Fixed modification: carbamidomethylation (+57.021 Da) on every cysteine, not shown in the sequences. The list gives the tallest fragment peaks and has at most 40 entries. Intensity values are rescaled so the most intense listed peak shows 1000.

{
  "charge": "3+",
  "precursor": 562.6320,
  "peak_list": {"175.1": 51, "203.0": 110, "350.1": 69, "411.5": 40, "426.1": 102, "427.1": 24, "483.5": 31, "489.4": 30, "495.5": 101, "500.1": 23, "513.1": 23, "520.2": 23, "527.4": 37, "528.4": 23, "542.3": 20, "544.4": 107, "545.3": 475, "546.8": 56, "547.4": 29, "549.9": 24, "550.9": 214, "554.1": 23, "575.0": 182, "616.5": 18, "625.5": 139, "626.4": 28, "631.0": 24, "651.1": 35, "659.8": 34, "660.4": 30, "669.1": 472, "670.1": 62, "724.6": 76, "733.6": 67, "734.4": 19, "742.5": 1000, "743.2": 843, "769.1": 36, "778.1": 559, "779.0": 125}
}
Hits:
  MAFSTPEILHALLDK - 90%
Elemental formula: C77H124N18O22S
Calculated monoisotopic mass: 1684.8858 Da
Precursor error: -6.9 ppm
Explained intensity: 51%
Cleavages seen: 5 of 14
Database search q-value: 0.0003
Protein: Uroporphyrinogen decarboxylase (CHLRE_11g467700v5, A8JC21)
Position in protein: 209-223
Protein's organism: Chlamydomonas reinhardtii
Precursor neutral mass: 1684.874 Da
Order not fixed by the main ion series: P6-K15
Peak assignments:
- 742.5: y_13 2+
- 778.1: y_14 2+
- 669.1: y_12 2+
- 575.0: y_10 2+
- 625.5: y_11 2+
- 203.0: b_2
- 495.5: y_13 3+ or b_9 2+
- 350.1: b_3
- 175.1: a_2
- 520.2: b_5-H2O
- 542.3: y_5-NH3

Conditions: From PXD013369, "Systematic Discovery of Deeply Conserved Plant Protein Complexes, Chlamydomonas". Organism(s): Chlamydomonas reinhardtii. Recorded for this sample: run type: fraction series; strain: UTEX 2337 (cell wall-less); material: whole cells; extract: nuclear extract (CelLytic PN kit); method: size exclusion fractionation (BioSep-SEC-s4000), Orbitrap Fusion; fraction: 34. The peptides result from digestion with trypsin. Fragments were measured at unit resolution, so match them within 0.5 m/z.